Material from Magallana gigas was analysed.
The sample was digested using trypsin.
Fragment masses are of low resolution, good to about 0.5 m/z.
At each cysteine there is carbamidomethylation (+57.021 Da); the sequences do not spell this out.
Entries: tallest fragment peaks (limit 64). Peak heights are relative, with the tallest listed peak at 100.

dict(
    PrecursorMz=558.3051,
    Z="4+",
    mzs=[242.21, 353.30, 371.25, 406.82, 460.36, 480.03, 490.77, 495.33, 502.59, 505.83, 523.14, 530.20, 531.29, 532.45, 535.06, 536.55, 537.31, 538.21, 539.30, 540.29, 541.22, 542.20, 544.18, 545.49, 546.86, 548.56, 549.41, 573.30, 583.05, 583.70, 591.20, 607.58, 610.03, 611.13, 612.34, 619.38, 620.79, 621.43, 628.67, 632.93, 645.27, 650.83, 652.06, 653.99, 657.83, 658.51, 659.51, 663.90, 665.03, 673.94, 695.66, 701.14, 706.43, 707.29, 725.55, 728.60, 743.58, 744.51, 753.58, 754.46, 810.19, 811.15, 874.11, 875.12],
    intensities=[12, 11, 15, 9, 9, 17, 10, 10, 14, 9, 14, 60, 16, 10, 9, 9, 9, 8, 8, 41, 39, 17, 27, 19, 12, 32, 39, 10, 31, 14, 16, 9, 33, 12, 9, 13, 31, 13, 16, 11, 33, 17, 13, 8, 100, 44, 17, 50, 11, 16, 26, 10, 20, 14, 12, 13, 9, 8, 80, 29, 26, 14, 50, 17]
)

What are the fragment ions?
242.21 -> b2+; 371.25 -> b3+; 460.36 -> y4+; 540.29 -> y15+++; 573.30 -> y5+; 583.05 -> y17+++; 610.03 -> y11++; 620.79 -> y18+++; 663.90 -> y19+++; 725.55 -> b7+; 753.58 -> y14++; 810.19 -> y15++; 874.11 -> y17++

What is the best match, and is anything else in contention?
{"IKELGALGMVHAENGHLIAEK": "99%"}

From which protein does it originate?
dihydropyrimidinase (A0A8W8MU82), residues 304 to 324; the same sequence is also encoded elsewhere (other genes: 1).

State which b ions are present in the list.
b2, b3 and b7.

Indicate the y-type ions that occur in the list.
y4, y5, y11, y14, y15, y17, y18 and y19.

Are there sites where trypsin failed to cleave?
The number of missed sites is 1: after K2.